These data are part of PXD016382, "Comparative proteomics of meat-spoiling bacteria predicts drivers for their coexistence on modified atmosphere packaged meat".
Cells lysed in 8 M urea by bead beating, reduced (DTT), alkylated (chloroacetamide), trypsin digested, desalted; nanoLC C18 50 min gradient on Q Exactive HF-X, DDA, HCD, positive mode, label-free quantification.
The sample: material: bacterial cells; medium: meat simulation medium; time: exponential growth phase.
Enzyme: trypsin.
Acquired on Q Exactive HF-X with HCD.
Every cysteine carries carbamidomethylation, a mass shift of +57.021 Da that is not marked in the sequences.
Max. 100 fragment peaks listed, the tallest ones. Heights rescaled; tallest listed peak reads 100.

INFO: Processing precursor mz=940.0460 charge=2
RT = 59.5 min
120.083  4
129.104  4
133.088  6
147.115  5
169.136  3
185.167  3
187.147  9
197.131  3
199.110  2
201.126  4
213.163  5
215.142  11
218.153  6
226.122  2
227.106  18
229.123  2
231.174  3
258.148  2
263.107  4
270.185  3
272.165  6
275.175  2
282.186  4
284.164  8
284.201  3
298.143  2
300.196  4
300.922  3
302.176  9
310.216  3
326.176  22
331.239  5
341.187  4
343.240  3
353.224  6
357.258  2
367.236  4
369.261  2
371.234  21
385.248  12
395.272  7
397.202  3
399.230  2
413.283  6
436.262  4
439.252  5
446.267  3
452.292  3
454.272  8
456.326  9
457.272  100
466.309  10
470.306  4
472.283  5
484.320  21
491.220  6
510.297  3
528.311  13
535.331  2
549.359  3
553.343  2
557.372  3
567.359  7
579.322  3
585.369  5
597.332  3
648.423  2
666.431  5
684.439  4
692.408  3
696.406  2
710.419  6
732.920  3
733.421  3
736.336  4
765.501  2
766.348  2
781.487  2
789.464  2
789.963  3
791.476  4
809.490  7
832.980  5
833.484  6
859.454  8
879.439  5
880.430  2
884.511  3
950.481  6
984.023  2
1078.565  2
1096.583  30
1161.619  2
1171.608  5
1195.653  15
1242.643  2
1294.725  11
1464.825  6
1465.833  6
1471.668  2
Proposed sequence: TLSLGLVVPDKFYDLAK (99%)
Elemental formula: C89H143N19O25 | Monoisotopic mass: 1878.0503 Da | Error: +14.5 ppm | Backbone bonds with an ion: 11 of 16 | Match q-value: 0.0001 | Measured neutral mass: 1878.077 Da
What each peak is: 120.083 Imm-F, 129.104 y1-18, 147.115 y1, 187.147 a2, 197.131 b2-18, 201.126 y2-17, 215.142 b2, 218.153 y2, 258.148 internal SLG, 270.185 internal GLV, 284.164 b3-18, 284.201 internal LGL, 302.176 b3, 331.239 y3, 341.187 internal PDK, 371.234 internal LSLG, 446.267 y4, 454.272 b5-18, 472.283 b5, 553.343 b11-18^2, 557.372 a6, 567.359 b6-18, 585.369 b6, 666.431 b7-18, 684.439 b7, 732.920 y13^2, 733.421 y13^2 13C, 765.501 b8-18, 766.348 internal PDKFYD, 789.464 y14^2, 789.963 y14^2 13C, 832.980 y15^2, 833.484 y15^2 13C, 1078.565 y9-18, 1096.583 y9, 1195.653 y10, 1294.725 y11, 1464.825 y13, 1465.833 y13 13C